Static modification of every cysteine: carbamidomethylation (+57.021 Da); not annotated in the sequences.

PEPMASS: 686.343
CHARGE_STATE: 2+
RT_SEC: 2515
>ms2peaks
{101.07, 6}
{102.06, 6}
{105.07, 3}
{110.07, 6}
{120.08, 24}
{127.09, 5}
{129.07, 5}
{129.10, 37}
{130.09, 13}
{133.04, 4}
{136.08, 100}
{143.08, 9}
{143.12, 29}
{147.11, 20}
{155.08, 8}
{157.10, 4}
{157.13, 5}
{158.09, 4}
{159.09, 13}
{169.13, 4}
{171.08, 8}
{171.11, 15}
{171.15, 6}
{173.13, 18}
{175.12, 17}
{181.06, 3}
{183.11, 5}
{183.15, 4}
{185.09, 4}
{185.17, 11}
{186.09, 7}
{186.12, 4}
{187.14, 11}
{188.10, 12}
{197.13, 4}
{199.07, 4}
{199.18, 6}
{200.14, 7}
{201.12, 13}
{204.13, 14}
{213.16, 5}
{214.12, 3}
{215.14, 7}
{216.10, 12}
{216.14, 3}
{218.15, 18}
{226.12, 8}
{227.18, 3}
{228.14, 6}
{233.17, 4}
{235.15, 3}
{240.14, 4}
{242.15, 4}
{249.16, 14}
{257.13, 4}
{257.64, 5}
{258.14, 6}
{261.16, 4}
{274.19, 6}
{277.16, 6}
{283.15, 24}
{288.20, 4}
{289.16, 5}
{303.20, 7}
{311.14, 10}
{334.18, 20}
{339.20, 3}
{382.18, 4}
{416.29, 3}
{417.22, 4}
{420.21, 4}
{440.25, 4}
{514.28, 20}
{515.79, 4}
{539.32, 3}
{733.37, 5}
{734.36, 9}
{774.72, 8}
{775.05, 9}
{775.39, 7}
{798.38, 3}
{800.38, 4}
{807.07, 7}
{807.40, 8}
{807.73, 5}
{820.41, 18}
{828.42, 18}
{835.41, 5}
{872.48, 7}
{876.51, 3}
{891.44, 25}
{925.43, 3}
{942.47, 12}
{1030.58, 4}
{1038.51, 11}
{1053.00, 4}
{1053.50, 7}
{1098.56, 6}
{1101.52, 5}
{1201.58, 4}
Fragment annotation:
- 136.08: Imm-Y
- 129.10: y1-H2O
- 143.12: a2
- 891.44: y9
- 120.08: Imm-F
- 334.18: b3
- 147.11: y1
- 820.41: y8
- 171.11: b2
- 204.13: y2
- 130.09: y1-NH3
- 1038.51: y10
- 303.20: y3
- 733.37: y7
- 382.18: int(YFA)
- 186.12: y2-H2O
- 1201.58: y11
- 416.29: y4
Peptide: AVYFASSDDLVGK - 99%
Formula: C62H94N14O21; Intensity explained: 38%; Backbone bonds with an ion: 9 of 12; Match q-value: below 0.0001; Neutral mass: 1370.671 Da

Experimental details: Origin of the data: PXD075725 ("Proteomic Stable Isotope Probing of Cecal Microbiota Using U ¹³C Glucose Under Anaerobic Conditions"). Recorded for this sample: organism: mouse cecal microbiota; treatment: 100% U-13C glucose labelling; medium: deoxygenated M9 medium with 0.3 g/L sodium thioglycolate; setting: anaerobic incubation. Proteins were proteolysed with trypsin. Spectra from Orbitrap Fusion Lumos, fragmentation method HCD.